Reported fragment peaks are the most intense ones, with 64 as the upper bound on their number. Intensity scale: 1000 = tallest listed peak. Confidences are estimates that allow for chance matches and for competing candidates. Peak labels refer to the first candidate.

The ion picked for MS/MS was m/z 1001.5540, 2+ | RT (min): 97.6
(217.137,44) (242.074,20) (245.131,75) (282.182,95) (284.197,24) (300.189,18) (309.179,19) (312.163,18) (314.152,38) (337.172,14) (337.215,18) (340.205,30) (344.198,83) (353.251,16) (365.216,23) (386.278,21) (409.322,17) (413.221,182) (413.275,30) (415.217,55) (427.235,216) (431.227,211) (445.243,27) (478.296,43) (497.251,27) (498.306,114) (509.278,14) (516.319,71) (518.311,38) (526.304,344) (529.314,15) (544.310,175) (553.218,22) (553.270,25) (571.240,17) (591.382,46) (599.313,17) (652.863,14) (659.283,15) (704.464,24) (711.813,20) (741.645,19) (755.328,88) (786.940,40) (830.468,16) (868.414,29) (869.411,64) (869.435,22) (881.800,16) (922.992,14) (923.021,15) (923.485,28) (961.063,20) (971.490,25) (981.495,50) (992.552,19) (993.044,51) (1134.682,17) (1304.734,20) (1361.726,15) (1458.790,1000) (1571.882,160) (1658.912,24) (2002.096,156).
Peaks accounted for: y14 1458.790, b5-H2O 526.304, b4 431.227, b4-H2O 413.221, b5 544.310, y15 1571.882, parent 2002.096, IVS-H2O internal 282.182, y7 755.328, b3 344.198, b2 245.131, a5 516.319, parent-NH3^2+ 993.044, y9 981.495, PGPILL internal 591.382, a2 217.137, IVSL internal 413.275, y8 868.414, y5 553.270, y16 1658.912, LPGP internal 365.216, y12 1304.734, parent-H2O^2+ 992.552, IVS internal 300.189, b11 1134.682, y13 1361.726, y12^2+ 652.863
Peptide: MIVSLPGPILLLSDGSSFR
Certainty: secure
Mods: none | Elemental formula: C91H152N22O26S | Backbone bonds with an ion: 10 of 18 | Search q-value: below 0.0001 | Protein: Zona pellucida sperm-binding protein 2 (ZP2, Q9BH10) | Position in protein: 647-665

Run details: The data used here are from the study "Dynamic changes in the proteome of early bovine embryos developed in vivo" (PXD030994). The biological source of the sample is Bos taurus. Digested with trypsin. Data acquired on timsTOF Pro.